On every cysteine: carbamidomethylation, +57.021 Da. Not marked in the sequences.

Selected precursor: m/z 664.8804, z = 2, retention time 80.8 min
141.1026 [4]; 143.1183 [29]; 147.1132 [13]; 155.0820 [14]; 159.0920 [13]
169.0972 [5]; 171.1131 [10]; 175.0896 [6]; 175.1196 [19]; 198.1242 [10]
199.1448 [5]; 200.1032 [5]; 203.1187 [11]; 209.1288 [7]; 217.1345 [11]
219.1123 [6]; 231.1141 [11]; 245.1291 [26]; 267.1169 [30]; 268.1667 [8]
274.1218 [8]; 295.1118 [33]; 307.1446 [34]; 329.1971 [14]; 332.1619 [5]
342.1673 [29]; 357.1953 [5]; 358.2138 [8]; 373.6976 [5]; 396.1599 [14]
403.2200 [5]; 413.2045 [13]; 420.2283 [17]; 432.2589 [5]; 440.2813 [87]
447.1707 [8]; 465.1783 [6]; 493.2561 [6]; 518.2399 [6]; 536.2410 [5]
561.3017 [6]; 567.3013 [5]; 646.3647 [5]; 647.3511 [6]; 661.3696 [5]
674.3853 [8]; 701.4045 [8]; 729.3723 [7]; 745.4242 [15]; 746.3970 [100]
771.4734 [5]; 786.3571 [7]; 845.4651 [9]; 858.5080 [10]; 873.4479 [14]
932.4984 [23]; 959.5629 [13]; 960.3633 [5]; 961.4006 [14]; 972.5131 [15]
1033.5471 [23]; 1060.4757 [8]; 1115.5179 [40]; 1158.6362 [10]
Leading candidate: AVAQTLALEGLSR, probability 99%
Mods: none
Formula: C57H101N17O19
Calculated mass: 1327.7460 Da
Cleavages seen: 8 of 12
Observed mass: 1327.746 Da
Residues the ladder does not order: A1-V2, A3-Q4, G10-S12
Peak identities: 143.1183 a(2), 171.1131 b(2), 175.1196 y(1), 358.2138 y(3)-NH3, 432.2589 y(4), 561.3017 y(5), 674.3853 y(6), 745.4242 y(7), 858.5080 y(8), 959.5629 y(9)
Further peaks fit a co-eluting peptide: M(ox)FTSVPGVFGNR (2+), giving 295.1118 b(2), 396.1599 b(3), 493.2561 y(4), 746.3970 y(7), 845.4651 y(8), 932.4984 y(9), 1033.5471 y(10)

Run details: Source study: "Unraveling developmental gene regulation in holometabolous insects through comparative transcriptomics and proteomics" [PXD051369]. The biological source of the sample is Bombyx mori. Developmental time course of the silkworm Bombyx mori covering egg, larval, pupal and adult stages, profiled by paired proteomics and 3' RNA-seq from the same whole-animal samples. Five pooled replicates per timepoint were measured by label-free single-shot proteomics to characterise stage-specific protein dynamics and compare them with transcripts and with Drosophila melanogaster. The sample: material: whole animal; time: pupa, day 3 post-pupation; stage: pupa. Protease used: trypsin. MS instrument: Orbitrap Exploris 480 | fragmentation: HCD.